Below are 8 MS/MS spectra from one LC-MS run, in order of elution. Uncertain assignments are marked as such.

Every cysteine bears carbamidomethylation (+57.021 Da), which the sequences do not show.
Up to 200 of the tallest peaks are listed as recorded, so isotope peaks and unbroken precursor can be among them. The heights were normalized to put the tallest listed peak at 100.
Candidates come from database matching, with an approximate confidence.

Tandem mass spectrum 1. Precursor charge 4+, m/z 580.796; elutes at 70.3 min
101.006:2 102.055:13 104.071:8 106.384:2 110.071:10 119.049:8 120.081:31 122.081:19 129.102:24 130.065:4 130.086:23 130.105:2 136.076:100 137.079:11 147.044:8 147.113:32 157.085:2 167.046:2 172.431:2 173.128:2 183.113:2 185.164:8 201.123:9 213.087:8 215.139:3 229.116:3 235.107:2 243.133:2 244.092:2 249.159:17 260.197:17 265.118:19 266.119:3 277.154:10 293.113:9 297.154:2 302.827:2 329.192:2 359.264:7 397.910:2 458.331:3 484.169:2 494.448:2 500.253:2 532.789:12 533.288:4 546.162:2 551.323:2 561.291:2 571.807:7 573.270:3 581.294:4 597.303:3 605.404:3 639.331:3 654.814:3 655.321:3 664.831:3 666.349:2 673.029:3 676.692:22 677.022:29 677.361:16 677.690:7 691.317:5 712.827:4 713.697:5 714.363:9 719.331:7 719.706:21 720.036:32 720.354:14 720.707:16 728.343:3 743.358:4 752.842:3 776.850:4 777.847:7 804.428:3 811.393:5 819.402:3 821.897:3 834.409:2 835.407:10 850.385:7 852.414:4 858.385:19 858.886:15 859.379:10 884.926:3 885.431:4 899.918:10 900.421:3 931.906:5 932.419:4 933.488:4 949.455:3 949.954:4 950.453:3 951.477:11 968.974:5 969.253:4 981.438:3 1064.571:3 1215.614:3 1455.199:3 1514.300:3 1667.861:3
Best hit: YEEEAHRRATLEN(deam)DFVVLK (0.90)
Cleavages seen: 8 of 18 | Protein match: Keratin, type II cytoskeletal 78 (KRT78, Q8N1N4) | Organism: Homo sapiens
Peak labels: y(1)+ 147.113, y(2)+ 260.197, y(3)+ 359.264, y(4)+ 458.331, y(5)+ 605.404, y(17)+++ 676.692, y(18)+++ 719.706, b(2)+ 293.113, b(12)++ 743.358, b(14)++ 858.385, b(15)++ 931.906, b(16)++ 981.438, y(1)-H2O+ 129.102, y(1)-NH3+ 130.086, a(2)+ 265.118, int TL 215.139, int LE 243.133, int RAT 329.192, immonium E 102.055, immonium H 110.071, immonium F 120.081, immonium Y 136.076, y(1)-H2O+ isotope 130.105, immonium Y isotope 137.079, a(2)+ isotope 266.119, y(17)+++ isotope 677.022, y(17)+++ 2nd isotope 677.361, y(17)+++ 3rd isotope 677.690, y(18)+++ isotope 720.036, b(14)++ isotope 858.886

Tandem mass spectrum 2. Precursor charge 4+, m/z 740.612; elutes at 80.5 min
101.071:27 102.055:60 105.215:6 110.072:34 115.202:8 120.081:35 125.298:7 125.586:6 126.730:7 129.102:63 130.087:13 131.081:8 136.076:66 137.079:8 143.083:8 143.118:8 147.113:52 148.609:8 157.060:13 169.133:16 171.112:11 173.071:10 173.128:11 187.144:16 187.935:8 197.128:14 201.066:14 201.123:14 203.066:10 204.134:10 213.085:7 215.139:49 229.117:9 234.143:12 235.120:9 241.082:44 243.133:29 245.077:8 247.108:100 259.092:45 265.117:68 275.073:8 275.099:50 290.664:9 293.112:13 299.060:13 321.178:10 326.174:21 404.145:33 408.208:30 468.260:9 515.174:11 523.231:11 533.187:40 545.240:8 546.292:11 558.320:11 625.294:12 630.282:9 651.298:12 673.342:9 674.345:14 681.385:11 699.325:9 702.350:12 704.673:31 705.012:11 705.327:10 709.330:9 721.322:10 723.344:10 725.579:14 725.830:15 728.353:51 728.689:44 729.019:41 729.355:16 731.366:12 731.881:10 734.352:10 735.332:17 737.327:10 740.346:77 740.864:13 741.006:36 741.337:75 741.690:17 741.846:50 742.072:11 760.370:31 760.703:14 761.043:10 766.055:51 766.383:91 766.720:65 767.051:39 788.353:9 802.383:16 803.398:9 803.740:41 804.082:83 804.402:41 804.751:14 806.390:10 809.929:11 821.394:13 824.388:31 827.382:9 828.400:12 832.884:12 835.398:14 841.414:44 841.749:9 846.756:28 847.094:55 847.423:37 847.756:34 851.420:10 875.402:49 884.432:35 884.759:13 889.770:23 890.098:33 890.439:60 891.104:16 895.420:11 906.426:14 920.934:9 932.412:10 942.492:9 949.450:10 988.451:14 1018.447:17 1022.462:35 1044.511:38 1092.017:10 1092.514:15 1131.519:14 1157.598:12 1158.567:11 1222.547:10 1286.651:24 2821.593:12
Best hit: EYEELLASVRANNHQQQQGLQDSSSK (0.99)
Cleavages seen: 14 of 25 | Protein match: Protein POF1B (POF1B, Q8WVV4) | Organism: Homo sapiens
Peak labels: y(1)+ 147.113, y(2)+ 234.143, y(3)+ 321.178, y(4)+ 408.208, y(5)+ 523.231, y(6)+ 651.298, y(8)+ 821.394, y(9)+ 949.450, y(19)+++ 704.673, y(20)++ 1092.017, y(20)+++ 728.353, y(21)+++ 766.055, y(22)+++ 803.740, y(23)+++ 846.756, y(24)+++ 889.770, b(2)+ 293.112, b(22)+++ 851.420, y(1)-H2O+ 129.102, y(1)-NH3+ 130.087, y(8)-H2O+ 803.398, y(9)-NH3+ 932.412, b(2)-H2O+ 275.099, b(3)-H2O+ 404.145, b(4)-H2O+ 533.187, a(1)+ 102.055, a(2)+ 265.117, immonium Q 101.071, immonium H 110.072, immonium Y 136.076, immonium Y isotope 137.079, y(19)+++ isotope 705.012, y(20)+++ isotope 728.689, y(20)+++ 2nd isotope 729.019, y(20)+++ 3rd isotope 729.355, y(21)+++ isotope 766.383, y(21)+++ 2nd isotope 766.720, y(21)+++ 3rd isotope 767.051, y(22)+++ isotope 804.082, y(23)+++ isotope 847.094, y(23)+++ 2nd isotope 847.423, y(23)+++ 3rd isotope 847.756, y(24)+++ isotope 890.098, y(24)+++ 2nd isotope 890.439, y(20)++ isotope 1092.514

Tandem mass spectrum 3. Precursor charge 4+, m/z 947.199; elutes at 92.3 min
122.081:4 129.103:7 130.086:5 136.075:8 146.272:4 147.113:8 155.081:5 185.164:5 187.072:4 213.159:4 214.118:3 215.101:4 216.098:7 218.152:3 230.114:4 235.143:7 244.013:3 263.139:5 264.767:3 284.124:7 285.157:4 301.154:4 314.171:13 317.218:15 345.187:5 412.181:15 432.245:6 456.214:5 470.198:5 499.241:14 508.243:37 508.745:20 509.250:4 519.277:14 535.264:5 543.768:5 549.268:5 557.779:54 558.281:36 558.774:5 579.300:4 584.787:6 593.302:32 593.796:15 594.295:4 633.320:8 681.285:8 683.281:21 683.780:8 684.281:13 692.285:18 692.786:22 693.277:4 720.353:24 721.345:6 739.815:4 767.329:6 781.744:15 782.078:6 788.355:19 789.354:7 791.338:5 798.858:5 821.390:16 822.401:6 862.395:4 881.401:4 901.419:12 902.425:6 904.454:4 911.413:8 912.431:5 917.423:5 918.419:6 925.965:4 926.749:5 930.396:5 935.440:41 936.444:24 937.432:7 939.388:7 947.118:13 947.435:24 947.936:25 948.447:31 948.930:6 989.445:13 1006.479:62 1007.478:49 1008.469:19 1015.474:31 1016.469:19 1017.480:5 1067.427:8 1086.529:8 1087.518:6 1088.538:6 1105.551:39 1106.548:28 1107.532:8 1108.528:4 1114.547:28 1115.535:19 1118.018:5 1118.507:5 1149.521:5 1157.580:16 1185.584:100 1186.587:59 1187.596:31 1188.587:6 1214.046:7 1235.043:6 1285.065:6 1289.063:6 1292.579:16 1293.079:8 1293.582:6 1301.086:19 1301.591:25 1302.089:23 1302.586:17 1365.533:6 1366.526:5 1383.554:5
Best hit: STRPGSSDINVAPGEQGPDQEETNTLVANTSNSN(deam)GLK (0.90)
Cleavages seen: 15 of 36 | Protein match: Proton-coupled zinc antiporter SLC30A1 (SLC30A1, Q9Y6M5) | Organism: Homo sapiens
Peak labels: y(1)+ 147.113, y(3)+ 317.218, y(4)+ 432.245, y(5)+ 519.277, y(6)+ 633.320, y(7)+ 720.353, y(8)+ 821.390, y(9)+ 935.440, y(10)+ 1006.479, y(11)+ 1105.551, y(25)++ 1301.086, b(3)+ 345.187, b(8)+ 788.355, b(10)+ 1015.474, b(10)++ 508.243, b(11)+ 1114.547, b(11)++ 557.779, b(12)+ 1185.584, b(12)++ 593.302, y(1)-H2O+ 129.103, y(1)-NH3+ 130.086, y(9)-H2O+ 917.423, y(9)-NH3+ 918.419, y(10)-NH3+ 989.445, y(25)-NH3++ 1292.579, b(10)-H2O++ 499.241, b(11)-NH3++ 549.268, b(12)-NH3++ 584.787, int PG 155.081, int LV-CO 185.164, int GE 187.072, int LV 213.159, int NV 214.118, int TN 216.098, int PGE 284.124, int NVA 285.157, int PGEQ 412.181, b(10)++ isotope 508.745, b(10)++ 2nd isotope 509.250, b(11)++ isotope 558.281, b(8)+ isotope 789.354, y(8)+ isotope 822.401, y(9)+ isotope 936.444, y(10)+ isotope 1007.478, b(10)+ isotope 1016.469, b(10)+ 2nd isotope 1017.480, y(11)+ isotope 1106.548, b(12)+ isotope 1186.587, b(12)+ 2nd isotope 1187.596, y(25)-NH3++ isotope 1293.079, y(25)-NH3++ 2nd isotope 1293.582, y(25)++ isotope 1301.591, y(25)++ 2nd isotope 1302.089, y(25)++ 3rd isotope 1302.586

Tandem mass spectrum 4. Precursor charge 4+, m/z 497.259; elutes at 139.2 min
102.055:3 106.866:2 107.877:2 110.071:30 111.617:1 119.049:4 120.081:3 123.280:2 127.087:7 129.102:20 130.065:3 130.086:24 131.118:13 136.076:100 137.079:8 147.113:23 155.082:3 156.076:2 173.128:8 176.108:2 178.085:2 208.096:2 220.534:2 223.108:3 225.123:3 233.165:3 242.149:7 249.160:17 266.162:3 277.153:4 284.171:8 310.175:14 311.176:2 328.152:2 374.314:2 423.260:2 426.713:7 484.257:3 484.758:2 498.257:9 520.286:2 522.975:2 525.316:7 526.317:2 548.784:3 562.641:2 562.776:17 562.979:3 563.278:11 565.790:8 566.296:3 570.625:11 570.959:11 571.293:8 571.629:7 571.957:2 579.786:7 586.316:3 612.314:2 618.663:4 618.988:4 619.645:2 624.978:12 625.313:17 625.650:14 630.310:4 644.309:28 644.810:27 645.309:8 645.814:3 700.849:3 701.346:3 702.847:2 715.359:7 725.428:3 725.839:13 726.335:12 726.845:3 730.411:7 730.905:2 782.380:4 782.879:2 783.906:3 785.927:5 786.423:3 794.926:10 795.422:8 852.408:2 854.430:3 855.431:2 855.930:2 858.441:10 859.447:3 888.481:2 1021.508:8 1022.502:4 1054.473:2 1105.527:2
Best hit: LYSLRWISDHEYLYK (0.99)
Cleavages seen: 9 of 14 | Protein match: Dipeptidyl peptidase 4 (DPP4, P27487) | Organism: Homo sapiens
Peak labels: y(1)+ 147.113, y(2)+ 310.175, y(3)+ 423.260, y(4)+ 586.316, y(5)+ 715.359, y(6)++ 426.713, y(8)+ 1054.473, y(13)+++ 570.625, y(14)+++ 624.978, b(2)+ 277.153, b(11)++ 700.849, b(12)++ 782.380, y(1)-H2O+ 129.102, y(1)-NH3+ 130.086, a(2)+ 249.160, int YSLR 520.286, immonium E 102.055, immonium H 110.071, immonium Y 136.076, immonium Y isotope 137.079, y(2)+ isotope 311.176, y(13)+++ isotope 570.959, y(13)+++ 2nd isotope 571.293, y(13)+++ 3rd isotope 571.629, y(14)+++ isotope 625.313, y(14)+++ 2nd isotope 625.650, b(11)++ isotope 701.346, b(12)++ isotope 782.879

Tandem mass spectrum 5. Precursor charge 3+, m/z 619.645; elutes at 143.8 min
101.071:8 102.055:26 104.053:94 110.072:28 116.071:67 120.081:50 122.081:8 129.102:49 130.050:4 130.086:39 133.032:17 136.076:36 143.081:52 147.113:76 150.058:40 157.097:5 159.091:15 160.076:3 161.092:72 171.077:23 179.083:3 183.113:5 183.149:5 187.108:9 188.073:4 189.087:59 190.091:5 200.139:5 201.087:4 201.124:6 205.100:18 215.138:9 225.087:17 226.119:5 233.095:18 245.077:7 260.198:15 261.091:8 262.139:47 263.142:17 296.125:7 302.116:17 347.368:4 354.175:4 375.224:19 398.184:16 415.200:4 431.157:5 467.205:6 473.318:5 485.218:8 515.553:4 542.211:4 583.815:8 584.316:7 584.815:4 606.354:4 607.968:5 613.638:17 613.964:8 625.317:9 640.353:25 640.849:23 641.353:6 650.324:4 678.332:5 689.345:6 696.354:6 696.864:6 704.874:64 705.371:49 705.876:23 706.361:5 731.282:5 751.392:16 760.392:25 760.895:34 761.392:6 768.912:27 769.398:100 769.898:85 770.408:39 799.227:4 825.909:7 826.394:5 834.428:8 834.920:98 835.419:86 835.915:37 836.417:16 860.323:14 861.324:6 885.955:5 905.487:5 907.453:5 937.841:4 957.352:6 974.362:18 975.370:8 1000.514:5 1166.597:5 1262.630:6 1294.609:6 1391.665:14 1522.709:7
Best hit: STMQELNSRLASYLDK via the M+1 peak (0.80); or STMQ(deam)ELNSRLASYLDK (0.10)
The 1 Da shift has two readings: isotope or deamidation.
Protein match: Keratin, type I cytoskeletal 9 (KRT9, P35527) | Organism: Homo sapiens
Peak labels, taking the likeliest candidate: y(1)+ 147.113, y(2)+ 262.139, y(3)+ 375.224, y(5)+ 625.317, y(6)+ 696.354, y(10)++ 583.815, y(11)++ 640.353, y(12)++ 704.874, y(13)++ 768.912, y(14)++ 834.428, b(2)+ 189.087, y(1)-H2O+ 129.102, y(1)-NH3+ 130.086, y(13)-NH3++ 760.392, y(14)-NH3++ 825.909, b(2)-H2O+ 171.077, b(3)-H2O+ 302.116, b(4)-NH3+ 431.157, a(2)+ 161.092, prec-NH3+++ 613.638, int TM-CO 205.100, int TM 233.095, immonium Q 101.071, immonium E 102.055, immonium M 104.053, immonium Y 136.076, b(2)+ isotope 190.091, y(2)+ isotope 263.142, y(10)++ isotope 584.316, y(10)++ 2nd isotope 584.815, y(12)++ isotope 705.371, y(12)++ 2nd isotope 705.876, y(13)-NH3++ isotope 760.895, y(13)-NH3++ 2nd isotope 761.392

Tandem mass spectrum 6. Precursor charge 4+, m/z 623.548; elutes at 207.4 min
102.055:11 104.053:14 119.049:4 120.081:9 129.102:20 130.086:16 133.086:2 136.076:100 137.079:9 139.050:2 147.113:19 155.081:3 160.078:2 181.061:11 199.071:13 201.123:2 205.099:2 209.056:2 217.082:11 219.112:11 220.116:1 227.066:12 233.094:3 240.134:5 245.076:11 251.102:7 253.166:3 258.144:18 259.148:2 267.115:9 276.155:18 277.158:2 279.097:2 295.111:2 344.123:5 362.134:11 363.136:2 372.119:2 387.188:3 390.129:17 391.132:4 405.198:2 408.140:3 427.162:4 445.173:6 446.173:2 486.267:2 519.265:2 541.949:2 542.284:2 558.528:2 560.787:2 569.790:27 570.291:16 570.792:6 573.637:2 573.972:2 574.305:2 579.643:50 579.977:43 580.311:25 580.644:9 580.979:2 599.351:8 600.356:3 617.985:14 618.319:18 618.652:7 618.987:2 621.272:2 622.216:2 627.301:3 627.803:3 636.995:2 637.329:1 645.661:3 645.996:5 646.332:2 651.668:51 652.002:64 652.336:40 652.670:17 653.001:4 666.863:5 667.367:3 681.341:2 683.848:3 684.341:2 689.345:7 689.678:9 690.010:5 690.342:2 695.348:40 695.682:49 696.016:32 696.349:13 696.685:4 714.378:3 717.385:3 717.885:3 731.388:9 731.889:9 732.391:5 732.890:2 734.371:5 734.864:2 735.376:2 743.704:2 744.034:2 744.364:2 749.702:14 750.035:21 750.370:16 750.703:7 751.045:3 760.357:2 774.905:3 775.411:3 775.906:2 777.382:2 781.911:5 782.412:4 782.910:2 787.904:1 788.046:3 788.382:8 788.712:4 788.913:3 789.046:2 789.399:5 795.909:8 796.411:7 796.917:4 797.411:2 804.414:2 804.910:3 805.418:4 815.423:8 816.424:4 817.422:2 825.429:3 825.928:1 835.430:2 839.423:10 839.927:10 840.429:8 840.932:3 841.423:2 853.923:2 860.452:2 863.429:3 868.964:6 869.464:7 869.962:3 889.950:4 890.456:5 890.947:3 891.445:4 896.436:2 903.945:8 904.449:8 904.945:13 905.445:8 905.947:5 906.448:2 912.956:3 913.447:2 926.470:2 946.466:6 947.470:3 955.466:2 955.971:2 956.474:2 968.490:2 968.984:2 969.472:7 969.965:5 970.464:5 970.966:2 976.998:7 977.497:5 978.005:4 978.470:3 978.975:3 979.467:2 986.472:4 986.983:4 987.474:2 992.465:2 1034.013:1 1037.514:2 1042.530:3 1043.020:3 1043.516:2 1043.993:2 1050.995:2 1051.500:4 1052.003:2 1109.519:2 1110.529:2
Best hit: EDYMTDLRTLDTFLRSEEEK (0.99)
Cleavages seen: 17 of 19 | Protein match: Transmembrane protein 209 (TMEM209, Q96SK2) | Organism: Homo sapiens
Peak labels: y(1)+ 147.113, y(2)+ 276.155, y(3)+ 405.198, y(5)+ 621.272, y(7)+ 890.456, y(8)++ 519.265, y(9)++ 569.790, y(10)++ 627.301, y(11)++ 683.848, y(12)++ 734.371, y(13)+++ 541.949, y(14)++ 868.964, y(14)+++ 579.643, y(15)++ 926.470, y(15)+++ 617.985, y(16)++ 976.998, y(16)+++ 651.668, y(17)+++ 695.348, y(18)+++ 749.702, y(19)+++ 788.046, b(2)+ 245.076, b(3)+ 408.140, b(17)++ 1043.993, y(1)-H2O+ 129.102, y(1)-NH3+ 130.086, y(2)-H2O+ 258.144, y(3)-H2O+ 387.188, y(9)-H2O++ 560.787, y(14)-NH3++ 860.452, y(16)-NH3++ 968.490, y(17)-NH3++ 1034.013, b(2)-H2O+ 227.066, b(3)-H2O+ 390.129, a(1)+ 102.055, a(2)+ 217.082, int MT-CO 205.099, int MT 233.094, int DY-CO 251.102, int YM-CO 267.115, int DY 279.097, int YM 295.111, int TDLR 486.267, immonium M 104.053, immonium F 120.081, immonium Y 136.076, immonium Y isotope 137.079, y(2)-H2O+ isotope 259.148, y(2)+ isotope 277.158, b(3)-H2O+ isotope 391.132, y(13)+++ isotope 542.284, y(9)++ isotope 570.291, y(9)++ 2nd isotope 570.792, y(14)+++ isotope 579.977, y(14)+++ 2nd isotope 580.311, y(14)+++ 3rd isotope 580.644, y(15)+++ isotope 618.319, y(15)+++ 2nd isotope 618.652, y(15)+++ 3rd isotope 618.987, y(10)++ isotope 627.803, y(16)+++ isotope 652.002, y(16)+++ 2nd isotope 652.336, y(16)+++ 3rd isotope 652.670, y(17)+++ isotope 695.682, y(17)+++ 2nd isotope 696.016, y(17)+++ 3rd isotope 696.349, y(18)+++ isotope 750.035, y(18)+++ 2nd isotope 750.370, y(18)+++ 3rd isotope 750.703, y(14)++ isotope 869.464, y(14)++ 2nd isotope 869.962, y(16)-NH3++ isotope 968.984, y(16)++ isotope 977.497, y(16)++ 2nd isotope 978.005

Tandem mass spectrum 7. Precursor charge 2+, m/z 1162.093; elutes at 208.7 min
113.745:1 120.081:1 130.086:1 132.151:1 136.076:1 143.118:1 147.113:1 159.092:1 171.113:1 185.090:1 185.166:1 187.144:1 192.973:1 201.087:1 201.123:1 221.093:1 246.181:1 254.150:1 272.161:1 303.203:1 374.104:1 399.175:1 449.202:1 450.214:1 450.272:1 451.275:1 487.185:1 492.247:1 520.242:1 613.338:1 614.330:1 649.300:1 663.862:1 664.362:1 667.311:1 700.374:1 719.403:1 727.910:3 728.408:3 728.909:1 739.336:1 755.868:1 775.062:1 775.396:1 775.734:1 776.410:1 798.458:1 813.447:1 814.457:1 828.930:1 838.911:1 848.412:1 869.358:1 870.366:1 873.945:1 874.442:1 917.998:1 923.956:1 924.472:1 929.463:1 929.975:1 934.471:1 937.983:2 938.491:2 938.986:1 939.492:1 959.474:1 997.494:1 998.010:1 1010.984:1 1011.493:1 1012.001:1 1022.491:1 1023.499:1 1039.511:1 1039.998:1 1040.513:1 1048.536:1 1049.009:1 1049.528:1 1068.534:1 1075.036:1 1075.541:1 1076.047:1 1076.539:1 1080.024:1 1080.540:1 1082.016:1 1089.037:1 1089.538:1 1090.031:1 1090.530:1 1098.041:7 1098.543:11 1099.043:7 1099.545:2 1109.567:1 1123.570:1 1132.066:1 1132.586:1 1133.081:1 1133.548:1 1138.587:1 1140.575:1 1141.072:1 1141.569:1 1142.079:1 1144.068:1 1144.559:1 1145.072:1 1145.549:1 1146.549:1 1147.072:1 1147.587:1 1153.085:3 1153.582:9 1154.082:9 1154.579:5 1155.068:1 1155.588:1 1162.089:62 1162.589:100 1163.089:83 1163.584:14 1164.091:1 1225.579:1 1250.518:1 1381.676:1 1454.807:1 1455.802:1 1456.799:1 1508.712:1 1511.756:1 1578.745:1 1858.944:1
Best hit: YGVEAFSDSLRRELSYFGVK (0.99)
Cleavages seen: 15 of 19 | Protein match: Retinol dehydrogenase 16 (RDH16, O75452) | Organism: Homo sapiens
Peak labels: y(1)+ 147.113, y(2)+ 246.181, y(3)+ 303.203, y(4)+ 450.272, y(5)+ 613.338, y(6)+ 700.374, y(7)+ 813.447, y(12)+ 1454.807, y(12)++ 727.910, y(14)++ 828.930, y(16)++ 937.983, y(19)++ 1080.540, b(2)+ 221.093, b(4)+ 449.202, b(5)+ 520.242, b(6)+ 667.311, b(8)+ 869.358, b(11)+ 1225.579, b(12)+ 1381.676, b(13)++ 755.868, b(17)++ 1010.984, b(18)++ 1039.511, b(19)++ 1089.037, y(1)-NH3+ 130.086, y(8)-H2O+ 924.472, y(12)-NH3++ 719.403, y(13)-H2O++ 776.410, y(16)-NH3++ 929.463, b(6)-H2O+ 649.300, b(19)-H2O++ 1080.024, a(5)+ 492.247, prec-H2O++ 1153.085, prec-NH3++ 1153.582, prec++ 1162.089, int EA 201.087, int SL 201.123, immonium F 120.081, immonium Y 136.076, y(4)+ isotope 451.275, y(12)++ isotope 728.408, y(12)++ 2nd isotope 728.909, y(7)+ isotope 814.457, b(8)+ isotope 870.366, y(16)++ isotope 938.491, y(16)++ 2nd isotope 938.986, y(16)++ 3rd isotope 939.492, b(19)++ isotope 1089.538, b(19)++ 2nd isotope 1090.031, b(19)++ 3rd isotope 1090.530, prec-NH3++ isotope 1154.082, prec-NH3++ 2nd isotope 1154.579, prec++ isotope 1162.589, prec++ 2nd isotope 1163.089, prec++ 3rd isotope 1163.584, y(12)+ isotope 1455.802, y(12)+ 2nd isotope 1456.799

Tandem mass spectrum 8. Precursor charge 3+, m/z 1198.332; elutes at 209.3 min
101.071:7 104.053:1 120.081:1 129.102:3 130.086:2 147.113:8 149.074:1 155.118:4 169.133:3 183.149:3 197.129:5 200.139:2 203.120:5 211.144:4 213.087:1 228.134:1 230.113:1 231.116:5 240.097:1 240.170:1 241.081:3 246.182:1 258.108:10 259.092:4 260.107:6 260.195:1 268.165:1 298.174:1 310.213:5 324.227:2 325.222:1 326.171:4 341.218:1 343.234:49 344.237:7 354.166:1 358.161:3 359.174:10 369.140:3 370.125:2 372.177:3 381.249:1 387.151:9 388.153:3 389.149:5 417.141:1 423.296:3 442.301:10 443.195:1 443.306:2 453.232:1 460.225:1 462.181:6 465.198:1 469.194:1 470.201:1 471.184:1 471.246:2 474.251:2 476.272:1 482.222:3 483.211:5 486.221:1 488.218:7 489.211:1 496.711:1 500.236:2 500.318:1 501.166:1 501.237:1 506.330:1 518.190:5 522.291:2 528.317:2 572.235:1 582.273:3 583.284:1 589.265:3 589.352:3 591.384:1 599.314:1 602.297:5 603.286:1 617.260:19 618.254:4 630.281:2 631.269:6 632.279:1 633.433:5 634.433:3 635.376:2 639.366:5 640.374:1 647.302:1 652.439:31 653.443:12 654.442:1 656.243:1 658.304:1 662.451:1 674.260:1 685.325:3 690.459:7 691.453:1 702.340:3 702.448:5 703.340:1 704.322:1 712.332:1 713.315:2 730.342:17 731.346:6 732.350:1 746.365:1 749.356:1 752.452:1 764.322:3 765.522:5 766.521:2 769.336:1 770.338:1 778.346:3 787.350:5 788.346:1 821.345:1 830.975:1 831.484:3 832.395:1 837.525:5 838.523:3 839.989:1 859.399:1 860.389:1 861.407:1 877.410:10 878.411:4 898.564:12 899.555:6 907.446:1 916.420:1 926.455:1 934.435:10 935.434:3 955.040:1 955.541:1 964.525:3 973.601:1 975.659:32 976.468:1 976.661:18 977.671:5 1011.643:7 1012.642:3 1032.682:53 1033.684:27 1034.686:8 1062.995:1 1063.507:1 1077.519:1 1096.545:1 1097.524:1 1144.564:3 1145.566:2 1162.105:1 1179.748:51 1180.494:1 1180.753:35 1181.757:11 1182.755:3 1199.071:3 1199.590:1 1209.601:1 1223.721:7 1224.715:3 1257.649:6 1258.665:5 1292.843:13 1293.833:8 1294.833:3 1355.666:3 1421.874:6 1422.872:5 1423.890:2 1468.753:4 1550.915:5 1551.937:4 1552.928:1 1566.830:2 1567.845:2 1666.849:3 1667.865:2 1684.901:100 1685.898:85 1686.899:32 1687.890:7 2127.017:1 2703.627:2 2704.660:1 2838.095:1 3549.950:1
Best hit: YIAPTVLTDVDPKTK(ac)VMQEEIFGPILPIVPVK (0.35); or YIAPTVLTDVDPK(ac)TKVMQEEIFGPILPIVPVK (0.30); or (ac)-YIAPTVLTDVDPKTKVMQEEIFGPILPIVPVK (0.25)
Positional isomers that this scan does not fully resolve.
Protein match: Aldehyde dehydrogenase family 3 member A2 (ALDH3A2, P51648) | Organism: Homo sapiens
Peak labels, taking the likeliest candidate: y(1)+ 147.113, y(2)+ 246.182, y(3)+ 343.234, y(4)+ 442.301, y(6)+ 652.439, y(7)+ 765.522, y(9)+ 975.659, y(10)+ 1032.682, y(11)+ 1179.748, y(12)+ 1292.843, y(13)+ 1421.874, y(14)+ 1550.915, y(15)++ 839.989, y(17)++ 955.040, b(15)+ 1684.901, y(1)-H2O+ 129.102, y(1)-NH3+ 130.086, y(3)-H2O+ 325.222, y(15)-NH3++ 831.484, int VP-CO 169.133, int PI-CO 183.149, int VP 197.129, int VM-CO 203.120, int PI 211.144, int DP 213.087, int QE-CO 230.113, int VM 231.116, int QE-H2O 240.097, int EE-H2O 241.081, int QE 258.108, int EE 259.092, int MQ 260.107, int GPI 268.165, int PTV 298.174, int PIV 310.213, int PIL 324.227, int EEI-H2O 354.166, int VMQ 359.174, int QEE-H2O 369.140, int EEI 372.177, int GPIL 381.249, int QEE 387.151, int MQE 389.149, int LPIV 423.296, int VMQE 488.218, int QEEI 500.236, int PIVPV 506.330, int MQEE 518.190, int PILPIV 633.433, immonium Q 101.071, immonium M 104.053, immonium F 120.081, y(3)+ isotope 344.237, int QEE isotope 388.153, y(4)+ isotope 443.306, int QEEI isotope 501.237, int PILPIV isotope 634.433, y(6)+ isotope 653.443, y(6)+ 2nd isotope 654.442, y(7)+ isotope 766.521, y(17)++ isotope 955.541, y(9)+ isotope 976.661, y(9)+ 2nd isotope 977.671, y(10)+ isotope 1033.684, y(10)+ 2nd isotope 1034.686, y(11)+ isotope 1180.753, y(11)+ 2nd isotope 1181.757, y(11)+ 3rd isotope 1182.755, y(13)+ isotope 1422.872, b(15)+ isotope 1685.898, b(15)+ 2nd isotope 1686.899, b(15)+ 3rd isotope 1687.890

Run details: Source organism: Homo sapiens. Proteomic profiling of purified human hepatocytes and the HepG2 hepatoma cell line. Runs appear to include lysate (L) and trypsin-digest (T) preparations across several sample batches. Experimental condition: method: Q Exactive, LC-MS/MS. Protein digestion was performed with trypsin. Fragmentation used: HCD.